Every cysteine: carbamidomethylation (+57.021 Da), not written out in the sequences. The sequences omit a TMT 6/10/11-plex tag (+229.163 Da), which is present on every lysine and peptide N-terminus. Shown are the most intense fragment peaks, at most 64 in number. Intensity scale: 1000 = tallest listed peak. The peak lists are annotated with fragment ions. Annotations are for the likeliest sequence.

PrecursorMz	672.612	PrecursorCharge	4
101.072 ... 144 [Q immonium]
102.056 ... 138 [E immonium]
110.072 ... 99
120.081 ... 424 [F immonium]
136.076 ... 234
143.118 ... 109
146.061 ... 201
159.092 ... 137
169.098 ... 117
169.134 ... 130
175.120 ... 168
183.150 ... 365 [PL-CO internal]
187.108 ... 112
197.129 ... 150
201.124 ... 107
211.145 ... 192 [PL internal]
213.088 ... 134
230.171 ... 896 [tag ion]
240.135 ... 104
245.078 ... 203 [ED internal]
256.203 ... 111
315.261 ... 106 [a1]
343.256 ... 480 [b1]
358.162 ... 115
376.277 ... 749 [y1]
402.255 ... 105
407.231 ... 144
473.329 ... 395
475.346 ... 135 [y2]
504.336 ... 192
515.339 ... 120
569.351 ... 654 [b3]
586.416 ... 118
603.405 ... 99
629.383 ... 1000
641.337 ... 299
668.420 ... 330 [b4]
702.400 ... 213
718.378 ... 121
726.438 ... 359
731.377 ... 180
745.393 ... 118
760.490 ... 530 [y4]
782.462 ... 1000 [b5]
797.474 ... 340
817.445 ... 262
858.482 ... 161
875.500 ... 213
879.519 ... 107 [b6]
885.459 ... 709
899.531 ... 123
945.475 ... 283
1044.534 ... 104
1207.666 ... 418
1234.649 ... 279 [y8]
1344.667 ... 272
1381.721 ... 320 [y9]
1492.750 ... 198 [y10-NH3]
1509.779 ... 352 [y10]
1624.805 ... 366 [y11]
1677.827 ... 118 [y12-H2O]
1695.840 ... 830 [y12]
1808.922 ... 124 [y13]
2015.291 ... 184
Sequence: LPEVNPLADQFTEEDERVK
Probability correct: 0.99
Other possibilities: -
Elemental formula: C113[13C]8H193N27[15N]2O39 | Monoisotopic mass: 2686.4220 Da | Matched intensity: 51% | Backbone bonds with an ion: 13 of 18 | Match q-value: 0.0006 | Observed mass: 2686.419 Da | Order not shown by the fragments: P2-E3, T12-D15, E16-R17

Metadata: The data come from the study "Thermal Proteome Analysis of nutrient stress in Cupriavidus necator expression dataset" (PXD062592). The specimen is from Cupriavidus necator H16. Experimental condition: strain: H16; material: cells. Proteins were subjected to digestion with trypsin. Which instrument? Q Exactive. Fragment m/z values are singly charged equivalents where a charge could be assigned, and as recorded otherwise.